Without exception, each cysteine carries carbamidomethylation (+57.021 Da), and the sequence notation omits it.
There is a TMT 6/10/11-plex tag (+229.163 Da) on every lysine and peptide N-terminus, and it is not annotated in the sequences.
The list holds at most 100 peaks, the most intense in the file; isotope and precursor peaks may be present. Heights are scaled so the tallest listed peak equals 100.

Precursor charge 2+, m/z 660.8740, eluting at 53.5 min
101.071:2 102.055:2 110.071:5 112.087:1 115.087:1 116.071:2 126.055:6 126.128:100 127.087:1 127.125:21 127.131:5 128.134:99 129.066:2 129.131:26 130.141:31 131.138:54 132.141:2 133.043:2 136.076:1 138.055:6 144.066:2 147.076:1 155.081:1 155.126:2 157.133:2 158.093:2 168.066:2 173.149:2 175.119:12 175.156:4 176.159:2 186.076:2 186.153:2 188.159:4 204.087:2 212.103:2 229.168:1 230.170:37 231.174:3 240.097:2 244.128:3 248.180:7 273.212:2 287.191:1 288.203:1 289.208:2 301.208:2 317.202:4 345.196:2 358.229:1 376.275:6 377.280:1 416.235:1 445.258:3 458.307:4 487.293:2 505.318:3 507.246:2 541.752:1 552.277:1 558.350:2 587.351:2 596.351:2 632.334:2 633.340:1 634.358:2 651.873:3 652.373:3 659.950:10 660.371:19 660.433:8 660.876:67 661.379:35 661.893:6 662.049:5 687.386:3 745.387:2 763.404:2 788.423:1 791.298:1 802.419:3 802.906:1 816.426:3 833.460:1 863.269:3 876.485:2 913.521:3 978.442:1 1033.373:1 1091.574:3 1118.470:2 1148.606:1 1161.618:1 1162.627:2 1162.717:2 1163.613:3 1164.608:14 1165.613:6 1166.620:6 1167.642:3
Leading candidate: SQLEEKE, 85% or anything else, 15%
Intensity explained: 70%
Backbone bonds with an ion: 6 of 6
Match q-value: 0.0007
Observed mass: 1319.733 Da
Residues the ladder does not order: none
Annotated peaks: reporter ion (126.128) | reporter ion (128.134) | precursor²⁺ (660.876) | reporter ion (131.138) | intact tag (230.170) | precursor²⁺ M+1 (661.379) | reporter ion (130.141) | reporter ion (129.131) | reporter ion (127.125) | reporter ion (127.131) | b1 (317.202) | b2 (445.258) | y2 (505.318) | intact tag M+1 (231.174) | precursor-H2O²⁺ (651.873) | b5 (816.426) | b4 (687.386) | precursor-H2O²⁺ M+1 (652.373) | a1 (289.208) | b3 (558.350) | Q immonium (101.071) | reporter ion M+1 (132.141) | y3 (634.358) | y4-H2O (745.387) | y4 (763.404) | E immonium (102.055) | y5 (876.485) | b6²⁺ (587.351)

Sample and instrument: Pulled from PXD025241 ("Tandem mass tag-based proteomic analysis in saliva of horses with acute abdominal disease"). Biological source: Equus caballus. The sample: material: saliva; mixed conditions: acute abdominal disease and healthy horses with pooled internal standard. The enzyme used for digestion was trypsin. These spectra were measured on Q Exactive Plus.